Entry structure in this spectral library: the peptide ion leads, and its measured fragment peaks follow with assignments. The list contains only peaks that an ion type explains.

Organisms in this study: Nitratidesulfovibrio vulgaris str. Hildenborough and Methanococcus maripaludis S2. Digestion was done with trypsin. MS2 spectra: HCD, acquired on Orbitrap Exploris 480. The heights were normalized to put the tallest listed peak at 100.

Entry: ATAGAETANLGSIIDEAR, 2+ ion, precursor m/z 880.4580
155.082 10 b2-H2O
173.093 7 b2
175.120 13 y1
226.119 9 b3-H2O
246.158 10 y2
283.141 7 b4-H2O
301.151 14 b4
329.146 8 internal-AGAE
344.195 7 a5
354.178 13 b5-H2O
372.189 10 b5
375.200 14 y3
483.221 12 b6-H2O
490.227 16 y4
501.233 10 b6
584.270 9 b7-H2O
602.279 7 b7
603.313 20 y5
655.311 10 b8-H2O
716.399 13 y6
803.430 18 y7
860.451 100 y8
900.446 9 b10
973.536 30 y9
1087.578 58 y10
1158.617 47 y11
1259.665 54 y12
1388.710 31 y13
1516.778 6 y15
Probability: 90%

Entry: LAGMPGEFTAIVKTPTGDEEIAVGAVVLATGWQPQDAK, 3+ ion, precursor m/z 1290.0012
120.082 7 immonium F
129.103 17 y1-H2O
147.114 8 y1
218.151 9 y2
228.136 7 internal-AVG
242.152 28 b3
327.205 6 internal-KTP
333.179 7 y3
341.146 7 internal-PQD
345.197 9 a4
373.192 8 b4
431.196 10 internal-PGEF
540.279 7 y5-H2O
558.291 100 y5
603.284 8 internal-PGEFTA
669.329 14 y6-NH3
686.352 14 y6
872.436 13 y7
929.460 48 y8
1023.006 7 b20²⁺
1023.515 10 b20²⁺ isotope
1030.501 37 y9
1070.544 11 b11-H2O
1088.559 6 b11
1101.537 42 y10
1164.592 8 b23²⁺
1187.616 7 b12
1214.626 33 y11
1284.324 9 prec-NH3³⁺
1313.692 33 y12
1412.763 12 y13
1483.803 8 y14
Probability: 99%